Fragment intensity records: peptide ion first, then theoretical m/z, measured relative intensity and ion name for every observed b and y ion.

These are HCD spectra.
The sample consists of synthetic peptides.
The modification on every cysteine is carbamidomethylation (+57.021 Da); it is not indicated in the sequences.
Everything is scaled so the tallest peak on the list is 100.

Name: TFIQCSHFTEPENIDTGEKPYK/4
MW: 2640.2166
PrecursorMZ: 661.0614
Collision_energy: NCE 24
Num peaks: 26
147.113 1 y1
249.123 38 b2
362.207 4 b3
407.229 3 y3
411.721 5 y7++
464.233 2 y12+++
469.235 3 y8++
525.777 2 y9++
535.324 2 y4
582.798 3 y10++
626.277 3 b10++
664.650 2 y17+++
695.846 12 y12++
717.993 8 y18+++
721.388 3 y6
739.324 2 b12++
760.679 22 y19+++
796.346 2 b13++
798.374 100 y20+++
810.891 2 y14++
822.436 4 y7
847.397 7 y21+++
884.425 2 y15++
937.463 10 y8
1076.486 3 y18++
1251.546 2 b10

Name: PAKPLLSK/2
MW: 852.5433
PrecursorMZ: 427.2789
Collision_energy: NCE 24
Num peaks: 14
147.113 18 y1
169.097 35 b2
234.145 26 y2
297.192 22 b3
343.234 12 y6++
347.229 7 y3
378.753 9 y7++
460.313 2 y4
507.329 2 b5
557.366 100 y5
620.413 19 b6
685.461 59 y6
707.445 14 b7
756.498 56 y7

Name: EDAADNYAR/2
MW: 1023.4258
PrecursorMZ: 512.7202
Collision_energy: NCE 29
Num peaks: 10
175.119 21 y1
245.077 12 b2
246.156 7 y2
316.114 7 b3
409.219 23 y3
523.262 45 y4
638.289 100 y5
709.326 43 y6
780.363 43 y7
895.390 7 y8

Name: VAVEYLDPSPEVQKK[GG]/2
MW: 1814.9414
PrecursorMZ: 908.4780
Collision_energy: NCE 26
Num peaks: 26
171.113 9 b2
261.156 10 y1
270.181 10 b3
389.251 14 y2
399.224 18 b4
513.783 3 y8++
517.309 9 y3
562.287 17 b5
616.378 6 y4
675.371 16 b6
709.370 4 y11++
773.891 6 y12++
790.398 31 b7
823.425 7 y13++
842.473 21 y6
858.944 2 y14++
929.505 6 y7
974.483 5 b9
1026.558 100 y8
1141.585 39 y9
1200.578 2 b11
1254.669 18 y10
1299.647 3 b12
1417.732 11 y11
1427.705 2 b13
1546.775 3 y12

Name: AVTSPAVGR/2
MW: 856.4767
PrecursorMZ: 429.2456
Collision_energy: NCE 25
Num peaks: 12
171.113 39 b2
232.140 2 y2
250.153 35 y5++
272.160 8 b3
293.669 4 y6++
331.209 1 y3
344.193 3 y7++
359.193 2 b4
402.246 3 y4
499.299 64 y5
586.331 27 y6
687.378 100 y7

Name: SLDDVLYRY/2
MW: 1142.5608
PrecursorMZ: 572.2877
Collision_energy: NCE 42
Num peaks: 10
182.081 5 y1
201.123 56 b2
316.150 13 b3
338.182 51 y2
431.177 13 b4
501.246 49 y3
614.330 77 y4
713.398 100 y5
828.425 62 y6
943.452 92 y7